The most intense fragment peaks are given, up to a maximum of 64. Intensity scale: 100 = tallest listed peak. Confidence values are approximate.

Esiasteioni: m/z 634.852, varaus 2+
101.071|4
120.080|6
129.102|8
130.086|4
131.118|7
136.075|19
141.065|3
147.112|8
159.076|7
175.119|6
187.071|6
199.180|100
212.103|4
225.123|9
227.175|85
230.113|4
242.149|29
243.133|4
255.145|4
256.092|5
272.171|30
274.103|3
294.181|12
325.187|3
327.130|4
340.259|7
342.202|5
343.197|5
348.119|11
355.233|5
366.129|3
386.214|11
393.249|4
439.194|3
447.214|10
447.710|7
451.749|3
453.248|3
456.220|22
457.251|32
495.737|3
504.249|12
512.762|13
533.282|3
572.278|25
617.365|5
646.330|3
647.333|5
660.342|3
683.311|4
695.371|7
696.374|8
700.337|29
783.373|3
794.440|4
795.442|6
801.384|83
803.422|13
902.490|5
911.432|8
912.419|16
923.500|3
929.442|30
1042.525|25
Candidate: LIIQTQDANPR
Chance of being right: 0.99
Runners-up: none
PTMs: none | Intensity explained: 74% | Bonds covered: 9 of 10 | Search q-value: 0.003 | Neutral mass: 1267.689 Da | Order not fixed by the main ion series: none
Peaks accounted for: 175.119 = y1 | 272.171 = y2 | 386.214 = y3 | 457.251 = y4 | 572.278 = y5 | 700.337 = y6 | 801.384 = y7 | 929.442 = y8 | 1042.525 = y9 | 227.175 = b2 | 340.259 = b3 | 255.145 = y2-NH3 | 683.311 = y6-NH3 | 783.373 = y7-H2O | 911.432 = y8-H2O | 912.419 = y8-NH3 | 456.220 = y8-H2O++ | 512.762 = y9-H2O++ | 794.440 = b7-H2O | 199.180 = a2 | 159.076 = int DA-CO | 187.071 = int DA | 212.103 = int NP | 230.113 = int QT | 242.149 = int IQ | 325.187 = int IQT-H2O | 343.197 = int IQT | 355.233 = int IIQ | 101.071 = immonium Q

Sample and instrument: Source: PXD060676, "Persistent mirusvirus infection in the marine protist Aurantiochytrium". Sample details: organism: Aurantiochytrium limacinum; strain: ATCC MYA-1381. Enzyme: trypsin. Setup: Orbitrap Fusion Lumos, HCD.